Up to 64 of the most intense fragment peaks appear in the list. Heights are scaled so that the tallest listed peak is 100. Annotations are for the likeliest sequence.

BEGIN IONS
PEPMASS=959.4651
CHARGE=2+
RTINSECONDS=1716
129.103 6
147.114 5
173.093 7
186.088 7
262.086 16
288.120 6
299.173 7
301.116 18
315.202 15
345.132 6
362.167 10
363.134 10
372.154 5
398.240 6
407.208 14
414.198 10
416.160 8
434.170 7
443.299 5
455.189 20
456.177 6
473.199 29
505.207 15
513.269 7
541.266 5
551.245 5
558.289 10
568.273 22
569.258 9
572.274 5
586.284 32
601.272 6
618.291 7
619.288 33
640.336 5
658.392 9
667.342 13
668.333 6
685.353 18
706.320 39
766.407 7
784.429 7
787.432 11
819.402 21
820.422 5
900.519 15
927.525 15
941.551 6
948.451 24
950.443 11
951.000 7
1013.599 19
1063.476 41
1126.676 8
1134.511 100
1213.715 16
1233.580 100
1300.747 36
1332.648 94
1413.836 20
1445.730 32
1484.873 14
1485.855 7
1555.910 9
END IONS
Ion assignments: y3 (407.208); y5 (619.288); y6 (706.320); y7 (819.402); y8 (948.451); y9 (1063.476); y10 (1134.511); y11 (1233.580); y12 (1332.648); y13 (1445.730); b2 (173.093); b3 (288.120); b5 (473.199); b6 (586.284); b7 (685.353); y4-NH3 (505.207); y5-H2O (601.272); b5-H2O (455.189); b5-NH3 (456.177); b6-H2O (568.273); b6-NH3 (569.258); b7-H2O (667.342); b8-H2O (766.407); a6 (558.289); internal GQ (186.088); internal GQI (299.173); internal DGQ (301.116); internal ADGQ (372.154); internal GQIV (398.240); internal DGQI (414.198)
Candidate sequences:
#1 TADGQIVVADEISPDTMR (firm)
Modifications: none
Mass error: +0.4 ppm
Bonds covered: 12 of 17
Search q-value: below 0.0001
Protein's organism: Methanococcus maripaludis
Precursor neutral mass: 1916.916 Da
Residues the ladder does not order: T1-A2, G4-Q5, P14-D15, T16-R18
Probable co-eluting peptide: M[+15.9949]NTAALSSILLESQKPAK (2+, m/z 959.53): y1 (147.114); b2 (262.086); y3 (315.202); b3 (363.134); b4 (434.170); y4 (443.299); b6 (618.291); y6 (658.392); y7 (787.432); y8 (900.519); y9 (1013.599); y11 (1213.715); y12 (1300.747); y13 (1413.836); y14 (1484.873); y15 (1555.910)

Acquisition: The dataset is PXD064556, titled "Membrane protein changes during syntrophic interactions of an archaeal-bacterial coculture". Species in the dataset: Nitratidesulfovibrio vulgaris str. Hildenborough and Methanococcus maripaludis S2. Sample details: treatment: monoculture; material: whole cells; medium: CCMA medium, anaerobic, 37 °C; time: stationary phase. Cleavage enzyme: trypsin. These are HCD spectra acquired on Orbitrap Exploris 480.